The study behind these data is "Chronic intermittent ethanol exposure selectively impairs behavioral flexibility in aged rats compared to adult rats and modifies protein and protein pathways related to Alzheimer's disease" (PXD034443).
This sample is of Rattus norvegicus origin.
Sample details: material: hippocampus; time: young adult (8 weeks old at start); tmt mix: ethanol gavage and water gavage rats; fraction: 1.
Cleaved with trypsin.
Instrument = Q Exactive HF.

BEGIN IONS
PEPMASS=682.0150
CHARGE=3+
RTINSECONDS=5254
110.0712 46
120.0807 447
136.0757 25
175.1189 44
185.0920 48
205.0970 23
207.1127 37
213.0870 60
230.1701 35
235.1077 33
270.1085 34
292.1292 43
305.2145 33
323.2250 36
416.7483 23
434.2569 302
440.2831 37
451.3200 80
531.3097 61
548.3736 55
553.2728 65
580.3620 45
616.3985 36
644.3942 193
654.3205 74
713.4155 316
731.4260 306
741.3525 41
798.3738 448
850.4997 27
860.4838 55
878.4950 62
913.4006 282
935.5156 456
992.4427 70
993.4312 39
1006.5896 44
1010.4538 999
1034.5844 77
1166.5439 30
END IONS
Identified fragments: 120.08 is Imm-F | 175.12 is y1 | 185.09 is internal PD-CO | 205.10 is internal FG | 207.11 is internal SF-CO | 213.09 is internal PD | 235.11 is internal SF | 270.11 is internal PDG | 292.13 is internal SFG | 305.21 is tag ion | 434.26 is b1 | 531.31 is b2 | 553.27 is y5 | 616.40 is a3 | 644.39 is b3 | 654.32 is y6 | 713.42 is b4-H2O | 731.43 is b4 | 741.35 is y7 | 798.37 is y8 | 850.50 is a5 | 860.48 is b5-H2O | 878.50 is b5 | 913.40 is y9 | 935.52 is b6 | 992.44 is y10-H2O | 993.43 is y10-NH3 | 1006.59 is a7 | 1010.45 is y10 | 1034.58 is b7 | 1166.54 is y12
Best hit: (tmtpro)-EPLSFGVPDGSTGFSSR
Confidence: 99%
Mods: a TMTpro tag on the N-terminus
Formula: C84[13C]7H139N21[15N]2O30
Explained intensity: 93%
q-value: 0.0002
Organism: Rattus norvegicus
Order taken from the database: G13-S16